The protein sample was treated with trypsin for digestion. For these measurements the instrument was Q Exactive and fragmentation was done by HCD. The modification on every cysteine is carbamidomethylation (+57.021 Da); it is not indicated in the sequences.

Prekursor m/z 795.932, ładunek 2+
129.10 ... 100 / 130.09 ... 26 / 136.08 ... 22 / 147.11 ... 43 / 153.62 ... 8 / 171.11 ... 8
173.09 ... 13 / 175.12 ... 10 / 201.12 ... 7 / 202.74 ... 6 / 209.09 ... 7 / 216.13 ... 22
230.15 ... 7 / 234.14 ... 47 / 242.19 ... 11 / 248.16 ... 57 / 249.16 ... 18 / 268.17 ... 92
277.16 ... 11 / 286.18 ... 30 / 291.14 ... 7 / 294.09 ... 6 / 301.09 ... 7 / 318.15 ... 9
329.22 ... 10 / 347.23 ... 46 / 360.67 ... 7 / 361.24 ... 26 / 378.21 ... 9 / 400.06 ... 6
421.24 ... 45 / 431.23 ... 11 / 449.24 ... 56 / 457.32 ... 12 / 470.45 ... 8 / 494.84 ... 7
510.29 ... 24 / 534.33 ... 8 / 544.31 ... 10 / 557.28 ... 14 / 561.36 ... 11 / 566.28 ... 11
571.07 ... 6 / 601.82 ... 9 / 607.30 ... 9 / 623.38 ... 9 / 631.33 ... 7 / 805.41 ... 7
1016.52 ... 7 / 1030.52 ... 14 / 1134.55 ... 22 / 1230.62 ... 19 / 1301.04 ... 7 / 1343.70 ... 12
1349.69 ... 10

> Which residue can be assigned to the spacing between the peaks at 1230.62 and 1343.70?
The separation is 113.08, consistent with leucine or isoleucine (L/I) at residue mass 113.08.

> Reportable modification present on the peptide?
No, none to report.

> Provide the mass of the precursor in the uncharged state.
Mass (neutral) 1589.849 Da, computed as (m/z − 1.00728) × 2.

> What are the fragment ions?
129.10: y1-H2O | 130.09: y1-NH3 | 147.11: y1 | 230.15: y2-H2O | 242.19: b2 | 248.16: y2 | 329.22: b3 | 361.24: y3 | 449.24: b8-H2O++ | 457.32: b4 | 557.28: b10-H2O++ | 561.36: y5 | 566.28: b10++ | 607.30: b11-NH3++ | 1134.55: y10 | 1230.62: b11 | 1343.70: b12 | 1349.69: y12

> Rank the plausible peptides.
* KLSKEEAEDTVITK (99%)

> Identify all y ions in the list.
y1, y2, y3, y5, y10 and y12.

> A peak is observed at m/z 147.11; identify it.
The peak at m/z 147.11 comes from y1, that is, the last residue (K), charge 1+.

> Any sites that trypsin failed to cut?
Cleavage was missed after K1 and K4, for a total of 2.